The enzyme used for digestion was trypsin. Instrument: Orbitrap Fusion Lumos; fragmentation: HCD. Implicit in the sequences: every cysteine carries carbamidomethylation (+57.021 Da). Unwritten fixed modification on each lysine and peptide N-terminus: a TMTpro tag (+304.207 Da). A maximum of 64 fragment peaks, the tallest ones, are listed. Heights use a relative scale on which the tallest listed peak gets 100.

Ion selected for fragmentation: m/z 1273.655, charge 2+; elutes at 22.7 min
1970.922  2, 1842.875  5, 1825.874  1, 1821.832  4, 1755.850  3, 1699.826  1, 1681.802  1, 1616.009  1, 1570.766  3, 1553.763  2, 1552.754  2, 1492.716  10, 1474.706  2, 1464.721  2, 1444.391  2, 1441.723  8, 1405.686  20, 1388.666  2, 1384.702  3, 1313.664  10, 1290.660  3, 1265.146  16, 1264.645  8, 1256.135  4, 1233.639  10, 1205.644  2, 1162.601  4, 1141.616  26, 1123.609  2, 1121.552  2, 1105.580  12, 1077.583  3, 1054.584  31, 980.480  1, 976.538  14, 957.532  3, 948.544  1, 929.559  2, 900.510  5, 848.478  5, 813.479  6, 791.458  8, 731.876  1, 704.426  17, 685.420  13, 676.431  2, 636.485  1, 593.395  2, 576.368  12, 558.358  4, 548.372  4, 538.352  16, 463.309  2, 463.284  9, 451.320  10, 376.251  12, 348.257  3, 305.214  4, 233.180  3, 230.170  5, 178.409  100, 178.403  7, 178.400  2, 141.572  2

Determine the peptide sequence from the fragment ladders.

Precursor m/z 1273.655, charge 2+, neutral mass 2545.295 Da.

The y series goes from the C-terminus, and its starting value is water plus a proton (19.018):
y1 451.320: +432.302 = K(+304.21)
y2 538.352: +87.032 = S
y3 685.420: +147.068 = F
y4 813.479: +128.059 = Q
y5 900.510: +87.031 = S
y6 957.532: +57.022 = G
y7 1054.584: +97.052 = P
y8 1141.616: +87.032 = S
y10 1313.664: +172.048 = a gap, perhaps D + G
y11 1384.702: +71.038 = A
y12 1441.723: +57.021 = G
y13 1570.766: +129.043 = E
y15 1755.850: +185.084 = a gap, perhaps A + N, or G + Q
y16 1842.875: +87.025 = S
y17 1970.922: +128.047 = Q
Mass difference, last y ion to MH+: 575.38 = an unresolved gap

Reading from the N-terminal end, the b series starts at a proton (1.007):
b1 376.251: +375.244 = A with the terminal +304.21
b2 463.284: +87.033 = S
b3 576.368: +113.084 = L/I
b4 704.426: +128.058 = Q
b5 791.458: +87.032 = S
b6 848.478: +57.020 = G
b7 976.538: +128.060 = Q
b8 1105.580: +129.042 = E
b9 1162.601: +57.021 = G
b10 1233.639: +71.038 = A
b11 1290.660: +57.021 = G
b12 1405.686: +115.026 = D
b13 1492.716: +87.030 = S

The spectrum is assigned to ASLQSGQEGAGDSPGSQFSK, calculated mass 2545.291 Da. The steps do not tell L from I, so the letters chosen there are not shown by the ladders.

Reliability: high
Peak labels: [(1054.58, "y7"), (1141.62, "y8"), (1405.69, "b12"), (704.43, "b4"), (538.35, "y2"), (1265.15, "parent-NH3++"), (976.54, "b7"), (685.42, "y3"), (576.37, "b3"), (376.25, "b1"), (1105.58, "b8"), (1313.66, "y10"), (1492.72, "b13"), (451.32, "y1"), (1233.64, "b10"), (463.28, "b2"), (1441.72, "y12"), (1264.65, "parent-H2O++"), (791.46, "b5"), (813.48, "y4"), (900.51, "y5"), (1842.88, "y16"), (848.48, "b6"), (305.21, "intact tag"), (1162.60, "b9"), (548.37, "a3"), (558.36, "b3-H2O"), (1570.77, "y13"), (1384.70, "y11"), (1755.85, "y15"), (1290.66, "b11"), (957.53, "y6"), (348.26, "a1"), (1077.58, "a8"), (1123.61, "y8-H2O"), (676.43, "a4"), (1388.67, "b12-NH3"), (1970.92, "y17"), (1205.64, "a10"), (1553.76, "y13-H2O isotope"), (1474.71, "b13-H2O"), (1552.75, "y13-H2O"), (1464.72, "a13"), (948.54, "a7"), (1681.80, "y14-NH3")]